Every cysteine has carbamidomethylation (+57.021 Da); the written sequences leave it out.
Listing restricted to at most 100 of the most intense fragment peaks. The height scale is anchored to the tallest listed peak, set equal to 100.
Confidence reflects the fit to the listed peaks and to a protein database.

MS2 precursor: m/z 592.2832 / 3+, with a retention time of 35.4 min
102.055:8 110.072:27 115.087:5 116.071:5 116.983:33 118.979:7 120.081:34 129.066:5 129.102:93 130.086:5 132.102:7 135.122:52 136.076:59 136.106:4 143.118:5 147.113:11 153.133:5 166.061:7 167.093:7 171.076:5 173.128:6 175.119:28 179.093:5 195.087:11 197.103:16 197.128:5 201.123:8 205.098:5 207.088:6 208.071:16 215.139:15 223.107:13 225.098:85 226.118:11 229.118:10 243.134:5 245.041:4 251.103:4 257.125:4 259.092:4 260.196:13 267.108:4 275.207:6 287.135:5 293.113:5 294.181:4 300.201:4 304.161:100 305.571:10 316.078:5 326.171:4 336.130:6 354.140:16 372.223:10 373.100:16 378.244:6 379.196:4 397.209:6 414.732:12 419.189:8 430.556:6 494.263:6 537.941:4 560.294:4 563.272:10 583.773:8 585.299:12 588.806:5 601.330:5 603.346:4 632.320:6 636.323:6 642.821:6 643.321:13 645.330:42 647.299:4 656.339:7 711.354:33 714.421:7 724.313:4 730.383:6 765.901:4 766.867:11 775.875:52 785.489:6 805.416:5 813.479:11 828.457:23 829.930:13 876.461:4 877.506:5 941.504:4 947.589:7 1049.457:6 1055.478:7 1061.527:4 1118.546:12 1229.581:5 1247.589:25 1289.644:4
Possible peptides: {"SHEGTFEAIRLDDER": "very strong, 99%"}
Mods: none; Molecular formula: C74H115N23O28; Theoretical neutral mass: 1773.8282 Da; Matched intensity: 36%; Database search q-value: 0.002; Protein match: Collagen alpha-2(VI) chain (Col6a2, Q02788); Protein's organism: Mus musculus; Neutral mass: 1773.828 Da; Cleavage: one end was not made by the enzyme; Stretches of unproven order: G4-T5, F6-E7, A8-R10, L11-D12
What each peak is: {"175.119": "y1", "304.161": "y2", "419.189": "y3", "647.299": "y5", "494.263": "y8^2", "632.320": "y10^2", "711.354": "y12^2", "775.875": "y13^2", "563.272": "y14^3", "225.098": "b2", "354.140": "b3", "287.135": "y2-NH3", "766.867": "y13-H2O^2", "207.088": "b2-H2O", "336.130": "b3-H2O", "197.103": "a2", "102.055": "Imm-E", "110.072": "Imm-H", "120.081": "Imm-F"}

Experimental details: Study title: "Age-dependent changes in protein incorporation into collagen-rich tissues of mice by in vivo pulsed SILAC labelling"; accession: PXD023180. The biological source of the sample is Mus musculus. The sample: treatment: pulsed SILAC heavy lysine diet. Enzymatic digestion was performed using trypsin. Ions fragmented via HCD.